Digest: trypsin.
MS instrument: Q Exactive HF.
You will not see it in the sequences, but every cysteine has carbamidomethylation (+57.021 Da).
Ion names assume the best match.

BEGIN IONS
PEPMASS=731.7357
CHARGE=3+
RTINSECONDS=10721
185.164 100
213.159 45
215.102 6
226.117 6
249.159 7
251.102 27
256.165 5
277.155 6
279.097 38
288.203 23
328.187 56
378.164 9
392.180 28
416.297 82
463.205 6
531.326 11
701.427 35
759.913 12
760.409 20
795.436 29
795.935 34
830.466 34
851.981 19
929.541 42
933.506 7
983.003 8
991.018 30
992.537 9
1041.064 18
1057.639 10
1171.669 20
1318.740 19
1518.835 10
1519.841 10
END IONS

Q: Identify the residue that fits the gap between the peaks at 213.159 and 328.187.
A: The separation is 115.028, consistent with aspartate (D) at residue mass 115.027.

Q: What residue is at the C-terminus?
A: K, lysine.

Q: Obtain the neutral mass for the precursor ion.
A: 2192.185 Da, obtained as 3 × (m/z − 1.00728).

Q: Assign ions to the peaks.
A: a2+ at 185.164, b2+ at 213.159, internal VD at 215.102, internal YL-CO at 249.159, internal DY-CO at 251.102, internal LAA at 256.165, internal YL at 277.155, internal DY at 279.097, b3+ at 328.187, internal VDY at 378.164, internal DYL at 392.180, y3+ at 416.297, y4+ at 531.326, y6+ at 701.427, y13++ at 759.913, y13++ M+1 at 760.409, y14++ at 795.436, y14++ M+1 at 795.935, y7+ at 830.466, y15++ at 851.981, y8+ at 929.541, y16++ at 933.506, y17++ at 991.018, y9+ at 1057.639, y10+ at 1171.669, y11+ at 1318.740, y13+ at 1518.835, y13+ M+1 at 1519.841

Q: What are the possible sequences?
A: IVDYLAAEFNKVEGIDLRK
Conf.: secure, 99%

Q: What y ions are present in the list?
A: y3, y4, y6, y7, y8, y9, y10, y11, y13, y14, y15, y16 and y17.